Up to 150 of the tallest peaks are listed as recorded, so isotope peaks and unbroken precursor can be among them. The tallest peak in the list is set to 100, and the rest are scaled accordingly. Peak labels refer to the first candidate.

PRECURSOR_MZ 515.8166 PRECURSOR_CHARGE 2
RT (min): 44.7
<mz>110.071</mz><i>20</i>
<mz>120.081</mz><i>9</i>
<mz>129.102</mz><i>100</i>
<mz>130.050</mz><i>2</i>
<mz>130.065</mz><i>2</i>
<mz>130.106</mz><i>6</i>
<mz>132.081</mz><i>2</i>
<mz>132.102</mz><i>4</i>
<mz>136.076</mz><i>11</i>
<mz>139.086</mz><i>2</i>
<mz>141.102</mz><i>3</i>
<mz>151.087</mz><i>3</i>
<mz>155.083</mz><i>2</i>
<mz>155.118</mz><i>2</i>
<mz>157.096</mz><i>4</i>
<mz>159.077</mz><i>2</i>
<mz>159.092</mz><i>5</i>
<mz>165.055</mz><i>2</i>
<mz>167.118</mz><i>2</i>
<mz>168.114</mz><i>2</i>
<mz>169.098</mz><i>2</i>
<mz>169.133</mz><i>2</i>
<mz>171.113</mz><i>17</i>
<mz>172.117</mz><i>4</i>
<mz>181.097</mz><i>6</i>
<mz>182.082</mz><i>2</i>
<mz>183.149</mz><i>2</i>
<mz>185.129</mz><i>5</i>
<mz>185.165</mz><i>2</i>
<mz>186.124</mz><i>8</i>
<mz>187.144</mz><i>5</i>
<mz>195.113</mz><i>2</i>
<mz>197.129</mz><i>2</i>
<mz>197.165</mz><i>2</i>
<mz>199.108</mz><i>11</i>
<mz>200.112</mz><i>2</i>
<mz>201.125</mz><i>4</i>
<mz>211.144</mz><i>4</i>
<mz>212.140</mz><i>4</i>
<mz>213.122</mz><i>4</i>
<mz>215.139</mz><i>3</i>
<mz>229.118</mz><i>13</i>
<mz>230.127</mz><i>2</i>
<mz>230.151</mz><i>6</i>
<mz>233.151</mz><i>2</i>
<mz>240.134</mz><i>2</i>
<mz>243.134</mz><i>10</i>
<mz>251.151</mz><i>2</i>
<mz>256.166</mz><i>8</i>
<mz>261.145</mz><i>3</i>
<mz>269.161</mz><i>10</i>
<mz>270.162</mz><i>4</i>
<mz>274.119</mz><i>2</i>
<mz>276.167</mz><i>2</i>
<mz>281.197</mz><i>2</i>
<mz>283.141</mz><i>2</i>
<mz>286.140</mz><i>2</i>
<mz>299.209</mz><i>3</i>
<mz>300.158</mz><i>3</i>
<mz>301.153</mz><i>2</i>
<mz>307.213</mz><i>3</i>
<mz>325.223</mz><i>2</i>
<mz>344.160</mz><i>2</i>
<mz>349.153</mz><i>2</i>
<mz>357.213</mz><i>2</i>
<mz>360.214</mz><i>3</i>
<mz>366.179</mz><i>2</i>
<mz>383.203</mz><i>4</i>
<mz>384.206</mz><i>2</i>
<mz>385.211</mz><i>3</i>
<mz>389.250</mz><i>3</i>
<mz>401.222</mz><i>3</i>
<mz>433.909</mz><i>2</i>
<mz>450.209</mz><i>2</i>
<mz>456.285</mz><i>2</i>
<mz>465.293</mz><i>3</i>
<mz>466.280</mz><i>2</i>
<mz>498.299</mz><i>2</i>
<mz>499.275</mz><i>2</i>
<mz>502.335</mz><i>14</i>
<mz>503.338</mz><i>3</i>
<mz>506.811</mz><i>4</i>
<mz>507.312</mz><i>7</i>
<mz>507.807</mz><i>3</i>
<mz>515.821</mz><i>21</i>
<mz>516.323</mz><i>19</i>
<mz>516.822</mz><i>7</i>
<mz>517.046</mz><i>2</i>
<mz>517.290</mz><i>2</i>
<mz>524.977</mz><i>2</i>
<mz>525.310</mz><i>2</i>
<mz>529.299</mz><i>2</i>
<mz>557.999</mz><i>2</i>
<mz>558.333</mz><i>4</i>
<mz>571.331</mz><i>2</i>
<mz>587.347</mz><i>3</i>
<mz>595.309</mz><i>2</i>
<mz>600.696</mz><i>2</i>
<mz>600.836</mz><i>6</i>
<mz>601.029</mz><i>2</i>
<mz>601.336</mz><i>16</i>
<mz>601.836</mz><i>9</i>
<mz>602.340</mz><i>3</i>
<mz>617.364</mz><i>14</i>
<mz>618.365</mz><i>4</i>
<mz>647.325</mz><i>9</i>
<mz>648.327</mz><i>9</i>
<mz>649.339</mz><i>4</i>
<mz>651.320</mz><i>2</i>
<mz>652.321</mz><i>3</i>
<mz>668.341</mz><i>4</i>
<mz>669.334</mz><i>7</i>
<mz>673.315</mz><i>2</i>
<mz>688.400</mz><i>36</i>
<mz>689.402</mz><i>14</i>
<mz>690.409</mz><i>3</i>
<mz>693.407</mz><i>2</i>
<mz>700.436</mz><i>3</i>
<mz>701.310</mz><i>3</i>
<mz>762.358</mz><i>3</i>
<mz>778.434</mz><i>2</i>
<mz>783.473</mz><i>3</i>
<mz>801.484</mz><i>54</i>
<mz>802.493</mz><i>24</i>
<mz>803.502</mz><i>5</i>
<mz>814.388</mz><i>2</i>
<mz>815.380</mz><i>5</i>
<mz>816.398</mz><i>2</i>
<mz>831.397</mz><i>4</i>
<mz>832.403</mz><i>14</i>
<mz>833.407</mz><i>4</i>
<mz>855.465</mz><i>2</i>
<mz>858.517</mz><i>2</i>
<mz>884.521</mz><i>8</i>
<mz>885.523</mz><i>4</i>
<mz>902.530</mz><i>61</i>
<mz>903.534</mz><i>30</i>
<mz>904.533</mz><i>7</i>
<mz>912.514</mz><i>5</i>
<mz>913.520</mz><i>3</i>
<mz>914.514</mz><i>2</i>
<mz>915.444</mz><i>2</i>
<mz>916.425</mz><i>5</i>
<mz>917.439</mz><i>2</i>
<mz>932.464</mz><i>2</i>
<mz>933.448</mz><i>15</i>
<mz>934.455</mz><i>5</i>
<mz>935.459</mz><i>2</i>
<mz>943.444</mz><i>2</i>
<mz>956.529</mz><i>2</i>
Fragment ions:
212.140	b(2)-H2O
213.122	b(2)-NH3
230.151	b(2)
276.167	y(2)
300.158	IAD internal
325.223	b(3)-H2O
389.250	y(3)
456.285	b(8) 2+
502.335	y(4)
503.338	y(4) M+1
506.811	p-H2O 2+
515.821	p 2+
516.323	p 2+ M+1
516.822	p 2+ M+2
529.299	b(5)
617.364	y(5)
618.365	y(5) M+1
688.400	y(6)
689.402	y(6) M+1
690.409	y(6) M+2
783.473	y(7)-H2O
801.484	y(7)
802.493	y(7) M+1
803.502	y(7) M+2
884.521	y(8)-H2O
885.523	y(8)-H2O M+1
902.530	y(8)
903.534	y(8) M+1
904.533	y(8) M+2
Hits:
1) KTIADIIRT, 99%
Modifications: none
Molecular formula: C45H83N13O14
Calculated monoisotopic mass: 1029.6182 Da
Source protein: T-complex protein 1 subunit gamma (CCT3, P49368)
Organism: Homo sapiens

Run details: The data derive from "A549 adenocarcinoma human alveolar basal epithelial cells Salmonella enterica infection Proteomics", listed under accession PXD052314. The study covers Escherichia coli and Homo sapiens. Prep note: protease digestion skipped. Recorded with HCD fragmentation (instrument: Orbitrap Exploris 480).